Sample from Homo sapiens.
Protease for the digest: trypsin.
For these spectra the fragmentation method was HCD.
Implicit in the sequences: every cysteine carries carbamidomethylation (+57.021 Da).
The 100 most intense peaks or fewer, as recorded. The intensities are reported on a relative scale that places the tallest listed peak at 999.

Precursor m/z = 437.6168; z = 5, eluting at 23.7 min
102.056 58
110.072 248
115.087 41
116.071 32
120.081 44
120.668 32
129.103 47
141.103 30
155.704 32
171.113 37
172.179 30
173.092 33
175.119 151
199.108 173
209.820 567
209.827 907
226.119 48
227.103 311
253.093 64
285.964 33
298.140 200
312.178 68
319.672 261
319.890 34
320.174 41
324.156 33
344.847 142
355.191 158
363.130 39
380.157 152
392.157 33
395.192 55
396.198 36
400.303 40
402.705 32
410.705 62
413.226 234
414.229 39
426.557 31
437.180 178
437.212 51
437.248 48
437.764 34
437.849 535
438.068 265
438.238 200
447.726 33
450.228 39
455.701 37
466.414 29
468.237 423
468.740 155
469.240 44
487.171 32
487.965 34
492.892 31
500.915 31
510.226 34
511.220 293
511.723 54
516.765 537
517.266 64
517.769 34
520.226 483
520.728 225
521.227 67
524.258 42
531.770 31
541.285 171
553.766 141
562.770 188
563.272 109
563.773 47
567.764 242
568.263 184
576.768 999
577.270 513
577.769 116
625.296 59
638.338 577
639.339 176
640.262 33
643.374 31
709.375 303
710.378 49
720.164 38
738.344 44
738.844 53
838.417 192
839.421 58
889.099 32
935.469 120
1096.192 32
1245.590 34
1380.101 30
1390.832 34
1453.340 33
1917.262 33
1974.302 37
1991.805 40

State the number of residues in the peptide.
A total of 18 residues.

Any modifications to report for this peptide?
No modifications to list.

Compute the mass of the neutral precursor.
2183.048 Da, from (m/z − 1.00728) × 5.

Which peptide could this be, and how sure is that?
EERKEDHDLPPEAPQTHR
Match confidence: 0.99

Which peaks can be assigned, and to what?
175.12 (y1), 312.18 (y2), 413.23 (y3), 541.29 (y4), 638.34 (y5), 319.67 (y5(2+)), 709.38 (y6), 355.19 (y6(2+)), 838.42 (y7), 935.47 (y8), 468.24 (y8(2+)), 516.77 (y9(2+)), 344.85 (y9(3+)), 520.23 (b8(2+)), 576.77 (b9(2+)), 625.30 (b10(2+)), 738.34 (b12(2+)), 524.26 (y4-NH3), 410.71 (y7-H2O(2+)), 511.22 (b8-H2O(2+)), 567.76 (b9-H2O(2+)), 102.06 (a1), 199.11 (int(PE-CO)), 226.12 (int(PQ)), 227.10 (int(PE)), 253.09 (int(DH)), 298.14 (int(PEA)), 324.16 (int(PPE)), 395.19 (int(PPEA)), 110.07 (Imm-H), 320.17 (y5(2+) iso1), 414.23 (y3 iso1), 468.74 (y8(2+) iso1), 469.24 (y8(2+) iso2), 511.72 (b8-H2O(2+) iso1), 517.27 (y9(2+) iso1), 517.77 (y9(2+) iso2), 520.73 (b8(2+) iso1), 521.23 (b8(2+) iso2), 568.26 (b9-H2O(2+) iso1), 577.27 (b9(2+) iso1), 577.77 (b9(2+) iso2), 639.34 (y5 iso1), 710.38 (y6 iso1), 738.84 (b12(2+) iso1), 839.42 (y7 iso1)

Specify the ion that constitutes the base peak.
The m/z 576.768 peak is b9(2+), meaning the first 9 residues (EERKEDHDL), charge 2+.

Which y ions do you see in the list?
y1, y2, y3, y4, y5, y6, y7, y8 and y9.

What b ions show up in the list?
b8, b9, b10 and b12.